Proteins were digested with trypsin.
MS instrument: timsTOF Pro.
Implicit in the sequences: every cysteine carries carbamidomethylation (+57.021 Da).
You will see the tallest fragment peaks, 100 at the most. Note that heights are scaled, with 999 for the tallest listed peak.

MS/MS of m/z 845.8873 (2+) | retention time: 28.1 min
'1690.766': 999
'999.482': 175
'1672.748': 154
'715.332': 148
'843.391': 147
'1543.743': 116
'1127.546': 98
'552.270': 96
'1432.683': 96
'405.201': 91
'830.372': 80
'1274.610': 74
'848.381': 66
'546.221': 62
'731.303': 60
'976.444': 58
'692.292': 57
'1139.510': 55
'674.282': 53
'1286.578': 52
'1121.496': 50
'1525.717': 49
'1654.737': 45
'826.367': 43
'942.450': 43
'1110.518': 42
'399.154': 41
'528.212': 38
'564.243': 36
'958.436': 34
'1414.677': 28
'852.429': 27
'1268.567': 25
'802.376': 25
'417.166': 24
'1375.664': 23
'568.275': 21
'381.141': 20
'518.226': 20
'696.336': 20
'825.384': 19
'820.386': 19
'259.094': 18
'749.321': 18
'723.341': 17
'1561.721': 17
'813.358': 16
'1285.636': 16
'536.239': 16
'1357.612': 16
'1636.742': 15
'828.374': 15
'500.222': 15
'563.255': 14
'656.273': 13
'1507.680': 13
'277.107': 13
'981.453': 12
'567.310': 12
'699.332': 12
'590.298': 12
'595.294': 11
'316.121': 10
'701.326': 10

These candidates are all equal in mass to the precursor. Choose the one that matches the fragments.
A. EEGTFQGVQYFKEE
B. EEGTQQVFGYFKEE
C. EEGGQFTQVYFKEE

A (EEGTFQGVQYFKEE).

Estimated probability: 99%
Fragment annotation: {"b2": 259.094, "y2": 277.107, "b3": 316.121, "b4-H2O": 399.154, "y3": 405.201, "b4": 417.166, "a5": 536.239, "b5-H2O": 546.221, "y4": 552.270, "b5": 564.243, "b6-H2O": 674.282, "b6": 692.292, "b12-NH3(2+)": 699.332, "y5": 715.332, "b7-H2O": 731.303, "b7": 749.321, "a8": 820.386, "y6-H2O": 825.384, "y6-NH3": 826.367, "b8-H2O": 830.372, "y6": 843.391, "b8": 848.381, "y7": 942.450, "b9-H2O": 958.436, "b9": 976.444, "y8": 999.482, "y9-NH3": 1110.518, "b10-H2O": 1121.496, "y9": 1127.546, "b10": 1139.510, "b11-H2O": 1268.567, "y10": 1274.610, "b11": 1286.578, "y11": 1375.664, "b12": 1414.677, "y12": 1432.683, "b13-H2O": 1525.717, "b13": 1543.743, "y13": 1561.721, "precursor": 1690.766}